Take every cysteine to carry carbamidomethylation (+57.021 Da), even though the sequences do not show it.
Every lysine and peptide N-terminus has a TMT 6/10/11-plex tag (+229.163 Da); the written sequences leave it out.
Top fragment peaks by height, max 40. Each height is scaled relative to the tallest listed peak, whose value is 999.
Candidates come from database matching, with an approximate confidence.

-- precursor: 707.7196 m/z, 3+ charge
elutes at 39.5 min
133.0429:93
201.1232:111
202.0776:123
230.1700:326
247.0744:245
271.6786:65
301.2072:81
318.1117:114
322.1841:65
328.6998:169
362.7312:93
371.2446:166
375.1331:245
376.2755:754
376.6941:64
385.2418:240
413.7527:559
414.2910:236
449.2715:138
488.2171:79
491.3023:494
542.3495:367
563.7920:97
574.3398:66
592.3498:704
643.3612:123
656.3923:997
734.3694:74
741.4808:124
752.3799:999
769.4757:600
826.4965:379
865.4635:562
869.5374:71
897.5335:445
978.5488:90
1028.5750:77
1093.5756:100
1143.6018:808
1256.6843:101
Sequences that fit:
1) AIQNIGAMDILCTDK: 99%
Modified residues: only the fixed ones
Elemental formula: C85[13C]8H159N21[15N]2O28S2
Calculated mass: 2120.1375 Da
Precursor mass error: -0.3 ppm
Matched intensity: 82%
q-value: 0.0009
Protein match: Magnesium-transporting ATPase, P-type 1 (mgtA, A0AAD0Z0D1)
Precursor neutral mass: 2120.137 Da
Order not shown by the fragments: none
Fragment annotation:
133.0429,immonium C(cam)
230.1700,intact tag
247.0744,internal MD
301.2072,b1
318.1117,internal AMD
375.1331,internal GAMD
376.2755,y1
376.6941,y4++
414.2910,b2
491.3023,y2
542.3495,b3
574.3398,y3-H2O
592.3498,y3
656.3923,b4
734.3694,y4-H2O
741.4808,a5
752.3799,y4
769.4757,b5
826.4965,b6
865.4635,y5
869.5374,a7
897.5335,b7
978.5488,y6
1028.5750,b8
1093.5756,y7
1143.6018,b9
1256.6843,b10

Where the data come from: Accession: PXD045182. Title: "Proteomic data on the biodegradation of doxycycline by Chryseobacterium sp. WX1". The sample originates from Chryseobacterium sp. P567. Peptides were generated by digestion with trypsin. The instrument in this experiment was Orbitrap Exploris 480; ions were fragmented by HCD.